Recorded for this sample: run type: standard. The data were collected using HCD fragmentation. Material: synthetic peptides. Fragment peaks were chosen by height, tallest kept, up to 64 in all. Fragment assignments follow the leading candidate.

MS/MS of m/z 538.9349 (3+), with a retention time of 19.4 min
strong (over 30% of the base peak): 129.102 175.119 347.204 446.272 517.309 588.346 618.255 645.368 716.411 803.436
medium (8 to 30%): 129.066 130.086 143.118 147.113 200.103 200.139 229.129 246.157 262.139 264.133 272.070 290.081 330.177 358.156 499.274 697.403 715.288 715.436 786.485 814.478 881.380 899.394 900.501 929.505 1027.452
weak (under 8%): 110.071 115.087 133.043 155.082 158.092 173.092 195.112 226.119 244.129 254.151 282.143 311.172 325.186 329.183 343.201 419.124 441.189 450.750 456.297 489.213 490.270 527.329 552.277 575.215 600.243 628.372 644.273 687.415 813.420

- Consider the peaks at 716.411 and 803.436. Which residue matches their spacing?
  With a residue mass of 87.032, serine (S) matches the gap of 87.025.

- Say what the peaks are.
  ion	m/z
y1	175.119
y2	246.157
y3	347.204
y4	446.272
y5	517.309
y6	588.346
y7	645.368
y8	716.411
y9	803.436
y10 2+	450.750
y11 2+	499.274
b2	200.139
b3	329.183
b4	489.213
b5	618.255
b6 2+	358.156
b8	899.394
b10	1027.452
y1-NH3	158.092
y2-NH3	229.129
y3-NH3	330.177
y11-H2O 2+	490.270
b3-H2O	311.172
b5-H2O	600.243
b8-H2O	881.380
int(AG)	129.066
int(TA-H2O)	155.082
int(TA)	173.092
int(PP)	195.112
int(AGA)	200.103
int(PPS-H2O)	264.133
int(EC(cam)-H2O)	272.070
int(PPS)	282.143
int(EC(cam))	290.081
int(EC(cam)E)	419.124
immonium C(cam)	133.043

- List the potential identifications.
  AKEC(cam)EPPSAGAAVTAR
Certainty: high

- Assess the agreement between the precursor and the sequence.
  The calculated m/z equals 538.9350; accordingly, the error equals -0.2 ppm.

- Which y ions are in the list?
  y1, y2, y3, y4, y5, y6, y7, y8, y9, y10 and y11.

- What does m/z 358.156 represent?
  Ion b6 2+ is the peak at m/z 358.156: the first 6 residues (AKECEP), charge 2+.